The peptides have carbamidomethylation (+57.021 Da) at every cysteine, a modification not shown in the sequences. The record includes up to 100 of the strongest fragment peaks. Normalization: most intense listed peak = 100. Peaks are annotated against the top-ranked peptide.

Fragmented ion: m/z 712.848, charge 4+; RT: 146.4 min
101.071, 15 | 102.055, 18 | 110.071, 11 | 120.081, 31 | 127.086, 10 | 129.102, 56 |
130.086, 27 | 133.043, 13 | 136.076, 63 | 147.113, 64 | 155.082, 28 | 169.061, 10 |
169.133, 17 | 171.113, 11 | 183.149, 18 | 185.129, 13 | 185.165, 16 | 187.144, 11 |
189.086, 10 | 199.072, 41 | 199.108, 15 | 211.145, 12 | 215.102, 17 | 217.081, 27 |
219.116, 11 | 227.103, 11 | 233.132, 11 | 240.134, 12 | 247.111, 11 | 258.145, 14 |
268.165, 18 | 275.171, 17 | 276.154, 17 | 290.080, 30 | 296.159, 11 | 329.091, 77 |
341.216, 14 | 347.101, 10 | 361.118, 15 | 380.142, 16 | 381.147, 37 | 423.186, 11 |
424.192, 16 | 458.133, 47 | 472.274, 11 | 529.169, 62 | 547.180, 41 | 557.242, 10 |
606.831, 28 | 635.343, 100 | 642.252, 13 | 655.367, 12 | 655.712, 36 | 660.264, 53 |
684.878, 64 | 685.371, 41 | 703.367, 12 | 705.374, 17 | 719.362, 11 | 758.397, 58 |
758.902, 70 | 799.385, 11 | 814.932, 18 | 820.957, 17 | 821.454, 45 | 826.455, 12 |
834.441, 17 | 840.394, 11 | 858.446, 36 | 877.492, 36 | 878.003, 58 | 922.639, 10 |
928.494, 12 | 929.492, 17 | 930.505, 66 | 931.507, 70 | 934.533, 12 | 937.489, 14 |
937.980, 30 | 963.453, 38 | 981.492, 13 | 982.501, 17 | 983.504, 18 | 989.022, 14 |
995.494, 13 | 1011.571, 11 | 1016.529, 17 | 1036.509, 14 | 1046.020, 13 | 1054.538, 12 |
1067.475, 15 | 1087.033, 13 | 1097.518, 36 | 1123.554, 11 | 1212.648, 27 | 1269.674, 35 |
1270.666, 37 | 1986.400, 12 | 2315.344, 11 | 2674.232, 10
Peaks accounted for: 147.113 -> y_1 +K | 275.171 -> y_2 +Q | 1016.529 -> y_8 | 1212.648 -> y_10 +PV | 606.831 -> y_10++ | 1269.674 -> y_11 +G | 635.343 -> y_11++ | 684.878 -> y_12++ +V | 758.397 -> y_13++ +M(+15.99) | 814.932 -> y_14++ +L | 858.446 -> y_15++ +S | 937.489 -> y_17++ +GT | 347.101 -> b_3 +EGC | 547.180 -> b_5 +EA | 660.264 -> b_6 +I | 129.102 -> y_1-H2O | 130.086 -> y_1-NH3 | 258.145 -> y_2-NH3 | 826.455 -> y_15-CH4SO++ | 928.494 -> y_17-H2O++ | 1036.509 -> y_19-H2O++ | 169.061 -> b_2-H2O | 329.091 -> b_3-H2O | 458.133 -> b_4-H2O | 529.169 -> b_5-H2O | 642.252 -> b_6-H2O | 102.055 -> a_1 | 361.118 -> int CEA | 101.071 -> imm(Q) | 133.043 -> imm(C(cam)) | 758.902 -> y_13++ M+1
Assignment: EGCEAIVDTGTSLM(+15.99)VGPVDEVRELQK (99%)
Formula: C118H198N32O45S2 | Matched intensity: 43% | Bonds covered: 13 of 25 | Source protein: Cathepsin D (CTSD, P07339) | Species: Homo sapiens | Residues whose order the peaks leave open: E1-C3, E4-A5, V7-T9, G10-T11, P17-V18, D19-L24

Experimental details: The sample derives from Homo sapiens. Protease used: trypsin. Fragmentation was carried out by HCD.